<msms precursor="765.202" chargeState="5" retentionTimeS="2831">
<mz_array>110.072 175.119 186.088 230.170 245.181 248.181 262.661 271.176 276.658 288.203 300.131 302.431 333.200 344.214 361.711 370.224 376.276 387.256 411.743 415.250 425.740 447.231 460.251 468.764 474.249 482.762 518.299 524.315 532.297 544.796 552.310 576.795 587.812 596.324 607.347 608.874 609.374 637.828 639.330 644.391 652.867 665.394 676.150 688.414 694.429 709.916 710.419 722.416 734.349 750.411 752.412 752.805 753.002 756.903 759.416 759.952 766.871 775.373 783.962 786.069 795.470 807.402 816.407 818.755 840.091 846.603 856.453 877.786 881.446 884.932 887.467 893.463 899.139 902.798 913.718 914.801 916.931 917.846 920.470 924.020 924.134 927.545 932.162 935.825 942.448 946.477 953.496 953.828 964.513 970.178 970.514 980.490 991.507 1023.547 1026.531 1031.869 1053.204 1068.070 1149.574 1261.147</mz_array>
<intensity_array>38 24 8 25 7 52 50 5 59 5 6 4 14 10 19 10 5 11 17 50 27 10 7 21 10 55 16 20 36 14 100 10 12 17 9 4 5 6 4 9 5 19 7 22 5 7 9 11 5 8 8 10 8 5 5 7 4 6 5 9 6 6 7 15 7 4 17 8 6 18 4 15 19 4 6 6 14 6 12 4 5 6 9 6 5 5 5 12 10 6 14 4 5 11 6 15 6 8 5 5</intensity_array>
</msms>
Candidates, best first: {"[TMT6plex]-NAHIGQNVQIVNK[TMT6plex]DHVEEADREDLGFM[Oxidation]IR": "very strong, 99%"}
Chemical formula: C158[13C]8H267N47[15N]2O52S
Matched intensity: 58%
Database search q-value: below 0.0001
Assigned peaks:
175.119  y1
288.203  y2
639.330  y5
752.412  y6
576.795  y9++
734.349  y12++
916.931  y15++
840.091  y19+++
877.786  y20+++
920.470  y21+++
953.496  y22+++
991.507  y23+++
1053.204  y25+++
344.214  b1
415.250  b2
552.310  b3
276.658  b3++
665.394  b4
333.200  b4++
722.416  b5
361.711  b5++
425.740  b6++
964.513  b7
482.762  b7++
532.297  b8++
596.324  b9++
652.867  b10++
759.416  b12++
271.176  y2-NH3
688.414  y6-CH4SO
544.796  y9-CH4SO++
884.932  y15-CH4SO++
474.249  b7-NH3++
587.812  b9-NH3++
750.411  b12-H2O++
387.256  a2
524.315  a3
186.088  internal GQ
300.131  internal GQN
110.072  immonium H
230.170  cleaved tag
953.828  y22+++ isotope

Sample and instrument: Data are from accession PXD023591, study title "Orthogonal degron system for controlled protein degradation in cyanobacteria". Taxonomy: Synechococcus elongatus PCC 7942 = FACHB-805. Recorded for this sample: strain: PCC 7942; method: TMT labelling, nanoLC-MS/MS Q Exactive HF-X, HCD DDA; mixed conditions: uninduced, 2 h induced, 4 h induced degron system (3 replicates each). The peptides come from proteins digested with trypsin.